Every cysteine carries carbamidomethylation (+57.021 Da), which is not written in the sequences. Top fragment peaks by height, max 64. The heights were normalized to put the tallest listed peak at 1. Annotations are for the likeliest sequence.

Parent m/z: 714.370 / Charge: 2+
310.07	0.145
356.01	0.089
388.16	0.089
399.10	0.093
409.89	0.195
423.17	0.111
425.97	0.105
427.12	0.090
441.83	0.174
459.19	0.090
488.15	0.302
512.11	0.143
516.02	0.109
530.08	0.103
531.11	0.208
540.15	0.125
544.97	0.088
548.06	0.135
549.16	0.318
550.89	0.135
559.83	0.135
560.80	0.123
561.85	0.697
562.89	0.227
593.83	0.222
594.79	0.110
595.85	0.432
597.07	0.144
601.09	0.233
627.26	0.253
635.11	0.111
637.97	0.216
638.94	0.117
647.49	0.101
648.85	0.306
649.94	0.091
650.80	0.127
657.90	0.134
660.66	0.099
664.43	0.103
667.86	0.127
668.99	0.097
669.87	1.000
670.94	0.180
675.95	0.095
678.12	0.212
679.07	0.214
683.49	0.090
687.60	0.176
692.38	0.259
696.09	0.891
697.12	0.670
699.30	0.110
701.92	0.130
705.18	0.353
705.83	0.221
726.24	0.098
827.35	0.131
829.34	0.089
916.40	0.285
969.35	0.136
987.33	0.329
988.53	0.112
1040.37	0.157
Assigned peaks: -
Best match: no peptide assigned

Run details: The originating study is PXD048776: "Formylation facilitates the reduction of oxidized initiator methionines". Sample source (organism): Escherichia coli. The study asks how formylation or acetylation of initiator methionines affects their oxidation and their enzymatic reduction by methionine sulfoxide reductases. These two runs appear to be in vitro assays of a formylated MobB N-terminal substrate reduced by MsrA or by MsrB. Experimental condition: method: C18 nanoLC, Orbitrap Fusion Lumos, positive mode, DDA CID. Proteins were cut into peptides with trypsin. Fragmentation method: CID. The fragment scans are low resolution (about ±0.5 m/z).